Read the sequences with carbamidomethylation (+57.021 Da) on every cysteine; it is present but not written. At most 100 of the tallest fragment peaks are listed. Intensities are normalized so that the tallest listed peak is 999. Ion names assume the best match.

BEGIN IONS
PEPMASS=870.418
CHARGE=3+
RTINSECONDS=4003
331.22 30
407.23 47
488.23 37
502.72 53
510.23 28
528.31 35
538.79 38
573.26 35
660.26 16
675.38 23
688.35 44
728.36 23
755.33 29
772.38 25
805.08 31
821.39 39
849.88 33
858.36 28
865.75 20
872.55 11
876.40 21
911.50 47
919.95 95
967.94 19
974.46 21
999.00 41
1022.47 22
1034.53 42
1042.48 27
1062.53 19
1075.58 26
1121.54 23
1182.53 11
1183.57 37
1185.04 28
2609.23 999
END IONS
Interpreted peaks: y(5) at 528.31; y(6) at 675.38; y(8) at 911.50; y(22)+++ at 821.39; b(7) at 772.38; b(9) at 1022.47; b(10) at 1121.54; b(17)++ at 967.94; b(21)++ at 1182.53; b(7)-NH3 at 755.33; precursor at 2609.23
Best hit: FPENGNIYSVNEGNYVHFPQGVK - good, 90%
PTMs: none | Matched intensity: 60% | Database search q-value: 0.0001 | Order not shown by the fragments: P2-I7, Y8-S9, N11-Y15, V16-H17, P19-G21, V22-K23

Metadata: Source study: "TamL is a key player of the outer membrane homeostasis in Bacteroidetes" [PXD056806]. This sample is of Flavobacterium johnsoniae origin. Recorded for this sample: medium: CYE medium. Proteins were cut into peptides with trypsin. Tandem mass spectra were obtained on timsTOF Pro.